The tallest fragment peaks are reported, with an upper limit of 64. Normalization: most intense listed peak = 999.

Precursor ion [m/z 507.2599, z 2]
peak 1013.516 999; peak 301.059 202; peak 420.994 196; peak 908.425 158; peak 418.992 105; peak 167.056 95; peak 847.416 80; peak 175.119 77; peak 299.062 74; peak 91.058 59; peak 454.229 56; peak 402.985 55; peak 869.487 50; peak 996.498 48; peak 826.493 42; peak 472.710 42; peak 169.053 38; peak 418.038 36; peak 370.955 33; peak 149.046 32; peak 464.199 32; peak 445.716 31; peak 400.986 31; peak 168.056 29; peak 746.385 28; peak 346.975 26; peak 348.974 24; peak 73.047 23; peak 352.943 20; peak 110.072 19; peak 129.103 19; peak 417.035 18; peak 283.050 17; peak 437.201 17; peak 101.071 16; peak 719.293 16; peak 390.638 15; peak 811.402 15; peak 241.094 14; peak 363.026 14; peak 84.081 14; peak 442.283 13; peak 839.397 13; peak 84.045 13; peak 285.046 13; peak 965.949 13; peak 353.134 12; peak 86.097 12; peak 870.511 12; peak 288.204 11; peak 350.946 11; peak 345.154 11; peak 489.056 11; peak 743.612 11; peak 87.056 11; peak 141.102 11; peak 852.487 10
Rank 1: (pyro)-QRETNNLR
Certainty: 90%
Modified residues: cyclisation to pyroglutamate on the N-terminus
Formula: C40H68N16O15
Monoisotopic mass: 1012.5050 Da
Mass error: +0.2 ppm
Backbone bonds with an ion: 3 of 7
Observed mass: 1012.505 Da
Residues the ladder does not order: Q1-R2, E3-N6
Identified fragments:
| m/z | ion |
|---|---|
| 84.045 | a_1 |
| 86.097 | imm. L/I |
| 87.056 | imm. N |
| 101.071 | imm. Q |
| 175.119 | y_1 |
| 288.204 | y_2 |
| 746.385 | y_6 |
| 811.402 | a_7 |
| 839.397 | b_7 |
| 1013.516 | precursor |

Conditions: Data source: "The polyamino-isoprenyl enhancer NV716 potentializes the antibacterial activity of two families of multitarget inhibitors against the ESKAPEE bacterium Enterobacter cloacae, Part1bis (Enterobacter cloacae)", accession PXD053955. Species sampled: Enterobacter cloacae. Conditions of this sample: strain: ATCC 23355; material: cell lysate; extract: streptavidin enrichment of click-labelled proteins. Protein cleavage by trypsin. What were the spectra measured on? Q Exactive Plus. Fragments with a clear isotope pattern were recalculated as singly charged ions.